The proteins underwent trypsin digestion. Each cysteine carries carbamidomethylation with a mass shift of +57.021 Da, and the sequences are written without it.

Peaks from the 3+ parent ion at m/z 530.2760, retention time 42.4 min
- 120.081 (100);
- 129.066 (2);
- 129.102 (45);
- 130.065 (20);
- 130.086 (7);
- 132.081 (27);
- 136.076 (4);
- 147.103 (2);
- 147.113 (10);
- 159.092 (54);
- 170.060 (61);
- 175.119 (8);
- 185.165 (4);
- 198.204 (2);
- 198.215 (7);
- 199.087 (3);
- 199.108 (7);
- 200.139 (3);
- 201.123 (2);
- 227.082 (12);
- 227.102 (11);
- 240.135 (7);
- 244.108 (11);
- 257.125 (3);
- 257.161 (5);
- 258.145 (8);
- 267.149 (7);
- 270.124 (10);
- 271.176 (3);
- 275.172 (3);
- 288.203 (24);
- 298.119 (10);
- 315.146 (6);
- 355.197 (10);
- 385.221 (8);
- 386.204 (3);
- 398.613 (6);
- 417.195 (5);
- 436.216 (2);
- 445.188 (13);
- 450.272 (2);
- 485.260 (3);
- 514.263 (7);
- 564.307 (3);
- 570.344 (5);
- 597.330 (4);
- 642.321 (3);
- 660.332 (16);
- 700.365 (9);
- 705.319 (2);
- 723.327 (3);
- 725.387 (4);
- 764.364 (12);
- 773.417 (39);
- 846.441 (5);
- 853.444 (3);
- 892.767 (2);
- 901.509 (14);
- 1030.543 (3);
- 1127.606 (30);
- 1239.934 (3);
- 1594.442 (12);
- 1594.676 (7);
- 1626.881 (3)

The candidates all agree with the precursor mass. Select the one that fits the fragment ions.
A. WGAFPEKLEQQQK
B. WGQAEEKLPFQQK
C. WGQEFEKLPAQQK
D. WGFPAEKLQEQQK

The answer is A.

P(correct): 0.99
Ions assigned: [(147.113, "y1"), (275.172, "y2"), (660.332, "y5"), (773.417, "y6"), (901.509, "y7"), (1127.606, "y9"), (564.307, "y9(2+)"), (244.108, "b2"), (315.146, "b3"), (129.102, "y1-H2O"), (130.086, "y1-NH3"), (257.161, "y2-H2O"), (258.145, "y2-NH3"), (385.221, "y3-H2O"), (386.204, "y3-NH3"), (514.263, "y4-NH3"), (642.321, "y5-H2O"), (129.066, "int. GA"), (199.108, "int. PE-CO"), (227.102, "int. PE"), (257.125, "int. QQ"), (355.197, "int. PEK"), (725.387, "int. PEKLEQ"), (120.081, "immonium F"), (159.092, "immonium W")]